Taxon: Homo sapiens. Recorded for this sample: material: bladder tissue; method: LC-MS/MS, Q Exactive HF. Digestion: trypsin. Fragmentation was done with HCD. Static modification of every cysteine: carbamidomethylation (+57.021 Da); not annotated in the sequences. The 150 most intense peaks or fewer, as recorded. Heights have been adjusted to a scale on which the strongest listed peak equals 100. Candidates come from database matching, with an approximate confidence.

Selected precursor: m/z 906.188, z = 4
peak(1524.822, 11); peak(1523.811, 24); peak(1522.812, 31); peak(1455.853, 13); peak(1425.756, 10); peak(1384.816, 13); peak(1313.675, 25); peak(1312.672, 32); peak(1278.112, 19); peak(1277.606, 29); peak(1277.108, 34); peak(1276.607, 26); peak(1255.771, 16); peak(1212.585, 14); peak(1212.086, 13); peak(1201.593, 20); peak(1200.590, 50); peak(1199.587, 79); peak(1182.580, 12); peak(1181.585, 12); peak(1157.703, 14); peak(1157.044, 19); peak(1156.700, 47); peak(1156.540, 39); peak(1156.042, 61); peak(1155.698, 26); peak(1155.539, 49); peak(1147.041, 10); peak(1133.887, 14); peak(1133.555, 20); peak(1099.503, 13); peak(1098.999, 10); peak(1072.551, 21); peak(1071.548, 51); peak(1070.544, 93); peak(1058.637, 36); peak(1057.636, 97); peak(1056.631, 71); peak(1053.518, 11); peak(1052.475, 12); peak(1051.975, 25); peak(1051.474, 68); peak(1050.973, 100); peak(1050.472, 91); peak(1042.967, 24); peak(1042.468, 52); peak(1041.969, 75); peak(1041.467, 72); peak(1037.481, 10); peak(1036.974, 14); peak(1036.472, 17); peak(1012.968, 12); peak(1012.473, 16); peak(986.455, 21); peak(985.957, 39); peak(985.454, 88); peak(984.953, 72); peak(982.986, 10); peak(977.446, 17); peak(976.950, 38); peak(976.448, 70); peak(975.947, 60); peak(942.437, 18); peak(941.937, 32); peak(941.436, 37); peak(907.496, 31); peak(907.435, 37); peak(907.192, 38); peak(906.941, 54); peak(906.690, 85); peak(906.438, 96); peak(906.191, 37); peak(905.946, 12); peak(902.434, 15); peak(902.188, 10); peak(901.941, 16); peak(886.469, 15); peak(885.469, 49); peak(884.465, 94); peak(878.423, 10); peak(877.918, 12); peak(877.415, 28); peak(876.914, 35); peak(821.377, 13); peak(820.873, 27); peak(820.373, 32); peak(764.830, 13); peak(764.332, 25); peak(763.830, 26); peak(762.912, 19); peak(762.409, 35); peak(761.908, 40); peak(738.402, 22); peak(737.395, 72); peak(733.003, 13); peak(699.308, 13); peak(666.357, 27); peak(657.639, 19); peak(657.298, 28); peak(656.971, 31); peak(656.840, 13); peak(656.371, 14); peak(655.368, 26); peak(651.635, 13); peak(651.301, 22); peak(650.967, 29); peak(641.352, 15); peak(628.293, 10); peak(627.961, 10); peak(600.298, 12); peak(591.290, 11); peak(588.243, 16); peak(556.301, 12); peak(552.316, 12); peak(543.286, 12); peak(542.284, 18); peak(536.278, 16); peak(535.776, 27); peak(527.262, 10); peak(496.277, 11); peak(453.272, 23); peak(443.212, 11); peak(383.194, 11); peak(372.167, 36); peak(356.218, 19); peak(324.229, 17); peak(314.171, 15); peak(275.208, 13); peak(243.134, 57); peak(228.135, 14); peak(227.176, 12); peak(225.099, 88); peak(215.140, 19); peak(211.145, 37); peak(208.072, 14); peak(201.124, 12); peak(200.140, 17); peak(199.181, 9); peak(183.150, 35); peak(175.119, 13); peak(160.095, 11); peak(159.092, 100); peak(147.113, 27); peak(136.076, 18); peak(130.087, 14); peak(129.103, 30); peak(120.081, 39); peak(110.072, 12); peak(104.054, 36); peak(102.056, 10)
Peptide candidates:
  SHFTDKETGQEHELIESMPLLEWFANNYKK | confident, 99%
Molecular formula: C163H241N41O51S | Cleavages seen: 20 of 29 | Organism: Homo sapiens | Neutral mass: 3620.723 Da | Order not shown by the fragments: S1-H2, T4-D5, K6-H12, N27-Y28
Ion assignments: 102.056 (imm E), 104.054 (imm M), 110.072 (imm H), 120.081 (imm F), 129.103 (y1-18), 130.087 (y1-17), 136.076 (imm Y), 147.113 (y1), 159.092 (imm W), 160.095 (imm W isotope), 183.150 (int PL-28), 199.181 (int LI-28), 211.145 (int PL), 215.140 (int EL-28), 225.099 (b2), 227.176 (int LI), 243.134 (int EL), 275.208 (y2), 324.229 (int PLL), 356.218 (int ELI), 372.167 (b3), 453.272 (int PLLE), 527.262 (y8-17^2), 535.776 (y8^2), 536.278 (y8^2 isotope), 552.316 (y4), 588.243 (b5), 591.290 (y9-18^2), 600.298 (y9^2), 627.961 (b16^3), 628.293 (b16^3 isotope), 656.840 (y10^2), 656.971 (b17^3), 666.357 (y5), 699.308 (b12^2), 733.003 (b19^3), 737.395 (y6), 738.402 (y6 isotope), 761.908 (y12^2), 762.409 (y12^2 isotope), 762.912 (y12^2 2nd isotope), 763.830 (b13^2), 764.332 (b13^2 isotope), 764.830 (b13^2 2nd isotope), 820.373 (b14^2), 820.873 (b14^2 isotope), 821.377 (b14^2 2nd isotope), 876.914 (b15^2), 877.415 (b15^2 isotope), 877.918 (b15^2 2nd isotope), 878.423 (b15^2 3rd isotope), 884.465 (y7), 885.469 (y7 isotope), 886.469 (y7 2nd isotope), 901.941 (prec-17^4), 902.188 (prec-17^4 isotope), 902.434 (prec-17^4 2nd isotope), 906.191 (prec^4), 906.438 (prec^4 isotope), 906.690 (prec^4 2nd isotope), 906.941 (prec^4 3rd isotope), 941.436 (b16^2), 941.937 (b16^2 isotope), 942.437 (b16^2 2nd isotope), 975.947 (b17-18^2), 976.448 (b17-18^2 isotope), 976.950 (b17-18^2 2nd isotope), 977.446 (b17-18^2 3rd isotope), 984.953 (b17^2), 985.454 (b17^2 isotope), 985.957 (b17^2 2nd isotope), 986.455 (b17^2 3rd isotope), 1041.467 (b18-18^2), 1041.969 (b18-18^2 isotope), 1042.468 (b18-18^2 2nd isotope), 1042.967 (b18-18^2 3rd isotope), 1050.472 (b18^2), 1050.973 (b18^2 isotope), 1051.474 (b18^2 2nd isotope), 1051.975 (b18^2 3rd isotope), 1053.518 (y8-17), 1070.544 (y8), 1071.548 (y8 isotope), 1072.551 (y8 2nd isotope), 1098.999 (b19^2), 1099.503 (b19^2 isotope), 1155.539 (b20^2), 1156.042 (b20^2 isotope), 1156.540 (b20^2 2nd isotope), 1157.044 (b20^2 3rd isotope), 1199.587 (y9), 1200.590 (y9 isotope), 1201.593 (y9 2nd isotope), 1212.086 (b21^2), 1212.585 (b21^2 isotope), 1276.607 (b22^2), 1277.108 (b22^2 isotope), 1277.606 (b22^2 2nd isotope), 1278.112 (b22^2 3rd isotope), 1312.672 (y10), 1313.675 (y10 isotope), 1425.756 (y11), 1522.812 (y12), 1523.811 (y12 isotope), 1524.822 (y12 2nd isotope)